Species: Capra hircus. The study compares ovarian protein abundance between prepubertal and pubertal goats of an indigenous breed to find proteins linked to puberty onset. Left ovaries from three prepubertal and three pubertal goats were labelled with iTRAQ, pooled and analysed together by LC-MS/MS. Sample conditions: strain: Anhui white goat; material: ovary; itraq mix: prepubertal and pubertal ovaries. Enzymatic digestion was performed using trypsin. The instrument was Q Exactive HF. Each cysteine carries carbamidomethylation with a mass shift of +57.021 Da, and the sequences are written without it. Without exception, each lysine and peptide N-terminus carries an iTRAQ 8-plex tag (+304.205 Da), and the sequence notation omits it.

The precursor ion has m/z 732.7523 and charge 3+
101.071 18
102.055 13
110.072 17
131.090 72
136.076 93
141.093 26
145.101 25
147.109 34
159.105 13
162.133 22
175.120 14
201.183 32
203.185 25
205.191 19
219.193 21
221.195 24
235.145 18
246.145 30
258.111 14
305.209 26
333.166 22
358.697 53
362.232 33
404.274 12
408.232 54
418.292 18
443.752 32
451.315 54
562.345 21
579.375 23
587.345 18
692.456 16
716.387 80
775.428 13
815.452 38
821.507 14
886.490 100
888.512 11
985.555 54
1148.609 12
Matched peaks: [(451.315, "y1"), (579.375, "y2"), (692.456, "y3"), (821.507, "y4"), (362.232, "b1"), (587.345, "b3"), (716.387, "b4"), (815.452, "b5"), (886.490, "b6"), (985.555, "b7"), (1148.609, "b8"), (562.345, "y2-NH3"), (101.071, "imm. Q"), (102.055, "imm. E"), (136.076, "imm. Y"), (305.209, "whole tag")]
Peptide: GPQEVAVYVQELQK (confidence 0.99)
Mods: only the fixed ones
Calculated monoisotopic mass: 2195.2411 Da
Backbone bonds with an ion: 11 of 13
Source protein: Early endosome antigen 1 (EEA1, A0A452FJ03)
Residues: 320-333
Organism: Capra hircus